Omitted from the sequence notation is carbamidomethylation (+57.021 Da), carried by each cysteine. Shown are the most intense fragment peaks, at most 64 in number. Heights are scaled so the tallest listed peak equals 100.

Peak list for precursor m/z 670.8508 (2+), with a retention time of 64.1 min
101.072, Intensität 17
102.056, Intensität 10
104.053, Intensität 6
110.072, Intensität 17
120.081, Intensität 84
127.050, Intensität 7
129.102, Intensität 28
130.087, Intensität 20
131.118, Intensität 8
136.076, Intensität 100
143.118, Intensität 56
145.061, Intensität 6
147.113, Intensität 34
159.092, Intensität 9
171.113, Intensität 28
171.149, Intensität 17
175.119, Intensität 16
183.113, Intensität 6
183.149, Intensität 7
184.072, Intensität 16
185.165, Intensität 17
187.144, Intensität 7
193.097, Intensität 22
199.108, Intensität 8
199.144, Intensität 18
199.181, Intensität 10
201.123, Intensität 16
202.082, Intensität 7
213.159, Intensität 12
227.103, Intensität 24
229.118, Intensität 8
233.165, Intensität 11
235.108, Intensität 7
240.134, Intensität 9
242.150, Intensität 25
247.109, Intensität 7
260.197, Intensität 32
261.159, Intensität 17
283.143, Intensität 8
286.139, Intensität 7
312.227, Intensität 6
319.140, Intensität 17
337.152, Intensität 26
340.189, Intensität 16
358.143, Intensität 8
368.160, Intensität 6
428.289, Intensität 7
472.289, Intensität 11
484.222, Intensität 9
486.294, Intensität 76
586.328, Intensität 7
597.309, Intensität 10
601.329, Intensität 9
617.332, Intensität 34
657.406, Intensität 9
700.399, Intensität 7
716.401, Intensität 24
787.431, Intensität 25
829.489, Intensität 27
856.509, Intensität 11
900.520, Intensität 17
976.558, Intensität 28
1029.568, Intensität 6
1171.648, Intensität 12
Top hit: GSGYFLVMPELK, probability 0.99
Formula: C63H97N13O17S
Monoisotopic mass: 1339.6846 Da
Bonds covered: 9 of 11
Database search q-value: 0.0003
Measured neutral mass: 1339.687 Da
Marked peaks: 102.056 is imm E; 104.053 is imm M; 120.081 is imm F; 127.050 is b2-18; 129.102 is y1-18; 130.087 is y1-17; 136.076 is imm Y; 145.061 is b2; 147.113 is y1; 184.072 is b3-18; 185.165 is int LV-28; 199.108 is int PE-28; 202.082 is b3; 213.159 is int LV; 227.103 is int PE; 233.165 is int FL-28; 260.197 is y2; 261.159 is int FL; 340.189 is int PEL; 358.143 is int MPE; 368.160 is int GYF; 486.294 is y4; 617.332 is y5; 716.401 is y6; 829.489 is y7; 976.558 is y8

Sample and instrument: Enzymatic digestion was performed using trypsin. Fragmentation = HCD.